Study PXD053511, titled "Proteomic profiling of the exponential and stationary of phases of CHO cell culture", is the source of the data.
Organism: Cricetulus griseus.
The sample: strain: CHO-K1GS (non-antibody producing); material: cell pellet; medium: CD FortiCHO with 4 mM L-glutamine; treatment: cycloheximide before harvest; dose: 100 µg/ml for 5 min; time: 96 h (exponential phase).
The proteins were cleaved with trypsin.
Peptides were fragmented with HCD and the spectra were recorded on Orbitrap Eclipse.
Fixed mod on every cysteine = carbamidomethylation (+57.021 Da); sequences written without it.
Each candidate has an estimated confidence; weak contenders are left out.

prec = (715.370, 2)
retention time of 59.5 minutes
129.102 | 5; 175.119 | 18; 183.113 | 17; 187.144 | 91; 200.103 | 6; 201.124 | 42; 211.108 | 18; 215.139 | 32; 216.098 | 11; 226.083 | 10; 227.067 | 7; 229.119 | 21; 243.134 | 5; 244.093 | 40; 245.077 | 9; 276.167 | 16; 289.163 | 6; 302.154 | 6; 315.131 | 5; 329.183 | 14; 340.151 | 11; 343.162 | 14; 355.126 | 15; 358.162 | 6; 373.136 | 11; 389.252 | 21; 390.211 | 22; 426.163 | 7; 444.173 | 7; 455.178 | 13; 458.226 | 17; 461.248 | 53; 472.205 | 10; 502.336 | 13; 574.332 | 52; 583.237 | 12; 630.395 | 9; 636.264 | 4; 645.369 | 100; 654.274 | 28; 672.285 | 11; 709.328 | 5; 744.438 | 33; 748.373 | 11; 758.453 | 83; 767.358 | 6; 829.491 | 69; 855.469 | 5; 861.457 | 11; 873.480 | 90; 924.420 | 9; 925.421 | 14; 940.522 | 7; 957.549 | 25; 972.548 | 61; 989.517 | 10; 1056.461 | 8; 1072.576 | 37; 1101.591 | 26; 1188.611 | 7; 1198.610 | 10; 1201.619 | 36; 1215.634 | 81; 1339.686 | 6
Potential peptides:
* EVEDQALALATNR, probability 99%
Modified residues: none | Chemical formula: C59H100N18O23 | Monoisotopic mass: 1428.7209 Da | Bond coverage: 11 of 12 | Observed mass: 1428.725 Da | Order not shown by the fragments: E1-V2
Fragment assignments:
y1: 175.119
int QA: 200.103
a2: 201.124
b2-H2O: 211.108
int TN: 216.098
int ED-H2O: 227.067
b2: 229.119
int DQ: 244.093
int ED: 245.077
y2: 289.163
int DQA: 315.131
b3-H2O: 340.151
int EDQ-H2O: 355.126
b3: 358.162
int EDQ: 373.136
y3: 390.211
int EDQA: 444.173
b4-H2O: 455.178
y4: 461.248
int VEDQ: 472.205
y5: 574.332
b5-H2O: 583.237
y6: 645.369
b6-H2O: 654.274
b6: 672.285
y7: 758.453
b7-H2O: 767.358
y8: 829.491
y9-NH3: 940.522
y9: 957.549
y10: 1072.576
y11: 1201.619
Further peaks fit a co-eluting peptide: ELAQQIEEETIK (2+), giving b2 243.134, y6 748.373, y7 861.457, y8 989.517, y10 1188.611